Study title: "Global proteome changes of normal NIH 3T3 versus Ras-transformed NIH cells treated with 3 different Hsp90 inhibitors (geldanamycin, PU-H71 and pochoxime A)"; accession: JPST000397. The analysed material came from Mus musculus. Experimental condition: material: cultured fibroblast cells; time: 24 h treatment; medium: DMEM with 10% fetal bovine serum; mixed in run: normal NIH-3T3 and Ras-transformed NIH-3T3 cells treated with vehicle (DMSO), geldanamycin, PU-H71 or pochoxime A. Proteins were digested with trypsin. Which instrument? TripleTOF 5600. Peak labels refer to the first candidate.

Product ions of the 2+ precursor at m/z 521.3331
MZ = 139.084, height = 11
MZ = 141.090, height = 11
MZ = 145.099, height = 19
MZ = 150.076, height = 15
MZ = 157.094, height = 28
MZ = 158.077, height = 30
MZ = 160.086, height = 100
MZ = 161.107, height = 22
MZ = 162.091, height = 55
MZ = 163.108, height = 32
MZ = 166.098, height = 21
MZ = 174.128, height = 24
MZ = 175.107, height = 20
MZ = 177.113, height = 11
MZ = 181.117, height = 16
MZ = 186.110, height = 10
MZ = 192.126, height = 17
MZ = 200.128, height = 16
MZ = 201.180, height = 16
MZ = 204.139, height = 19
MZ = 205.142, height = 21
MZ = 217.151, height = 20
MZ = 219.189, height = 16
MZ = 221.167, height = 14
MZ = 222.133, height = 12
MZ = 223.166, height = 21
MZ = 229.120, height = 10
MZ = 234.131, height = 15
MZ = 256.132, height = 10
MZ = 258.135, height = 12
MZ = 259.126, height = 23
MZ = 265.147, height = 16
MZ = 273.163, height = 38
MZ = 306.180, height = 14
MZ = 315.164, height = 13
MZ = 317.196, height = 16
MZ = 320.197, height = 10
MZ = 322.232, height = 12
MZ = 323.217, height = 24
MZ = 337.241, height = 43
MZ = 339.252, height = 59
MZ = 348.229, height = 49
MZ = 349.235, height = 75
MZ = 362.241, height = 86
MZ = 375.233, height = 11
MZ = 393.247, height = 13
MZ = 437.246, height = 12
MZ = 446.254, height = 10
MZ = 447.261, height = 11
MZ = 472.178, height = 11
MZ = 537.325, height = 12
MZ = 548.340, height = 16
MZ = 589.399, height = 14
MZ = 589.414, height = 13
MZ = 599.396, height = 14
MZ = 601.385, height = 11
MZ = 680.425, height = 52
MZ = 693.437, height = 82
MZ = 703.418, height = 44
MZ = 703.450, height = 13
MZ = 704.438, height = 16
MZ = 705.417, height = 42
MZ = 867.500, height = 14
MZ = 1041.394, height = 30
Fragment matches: {"680.425": "y6", "362.241": "b1"}
Top hit: [iTRAQ8plex]-GLPLLQP (15%); or [iTRAQ8plex]-GIPLLQP (15%); or [iTRAQ8plex]-GLPILQP (15%); or [iTRAQ8plex]-GIPIIQP (15%)